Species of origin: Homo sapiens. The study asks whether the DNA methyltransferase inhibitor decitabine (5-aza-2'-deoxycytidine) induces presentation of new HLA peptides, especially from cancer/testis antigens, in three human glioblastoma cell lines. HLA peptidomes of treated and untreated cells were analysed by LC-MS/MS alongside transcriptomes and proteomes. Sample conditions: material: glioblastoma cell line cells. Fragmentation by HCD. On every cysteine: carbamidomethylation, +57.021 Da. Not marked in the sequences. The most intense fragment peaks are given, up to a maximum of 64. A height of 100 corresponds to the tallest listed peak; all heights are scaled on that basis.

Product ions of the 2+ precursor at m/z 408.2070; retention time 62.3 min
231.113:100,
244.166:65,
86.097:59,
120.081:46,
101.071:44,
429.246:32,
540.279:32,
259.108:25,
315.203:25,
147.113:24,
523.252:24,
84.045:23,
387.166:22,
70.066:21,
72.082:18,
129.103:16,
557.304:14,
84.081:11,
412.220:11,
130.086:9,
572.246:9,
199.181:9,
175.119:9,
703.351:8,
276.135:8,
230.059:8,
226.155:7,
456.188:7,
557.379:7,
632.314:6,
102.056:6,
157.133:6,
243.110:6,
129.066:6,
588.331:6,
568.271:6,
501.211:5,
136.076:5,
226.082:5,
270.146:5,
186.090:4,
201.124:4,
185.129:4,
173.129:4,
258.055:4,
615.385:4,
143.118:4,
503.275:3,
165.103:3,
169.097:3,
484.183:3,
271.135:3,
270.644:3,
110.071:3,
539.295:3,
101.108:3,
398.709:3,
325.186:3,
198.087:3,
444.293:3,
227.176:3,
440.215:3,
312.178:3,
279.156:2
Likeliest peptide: (-17.03)-QFQNAPK
ID confidence: very strong
Chemical formula: C37H54N10O11
Theoretical neutral mass: 814.3974 Da
Error: +2.6 ppm
Protein match: Copine-3 (CPNE3, O75131)
Species: Homo sapiens
Ion assignments: 147.113: y1, 244.166: y2, 315.203: y3, 429.246: y4, 557.304: y5, 279.156: y5++, 259.108: b2, 387.166: b3, 501.211: b4, 572.246: b5, 129.103: y1-H2O, 130.086: y1-NH3, 226.155: y2-H2O, 412.220: y4-NH3, 540.279: y5-NH3, 270.644: y5-NH3++, 484.183: b4-NH3, 84.045: a1, 231.113: a2, 169.097: internal AP, 243.110: internal QN, 276.135: internal FQ, 70.066: imm. P, 84.081: imm. K-NH3, 101.071: imm. Q, 101.108: imm. K, 120.081: imm. F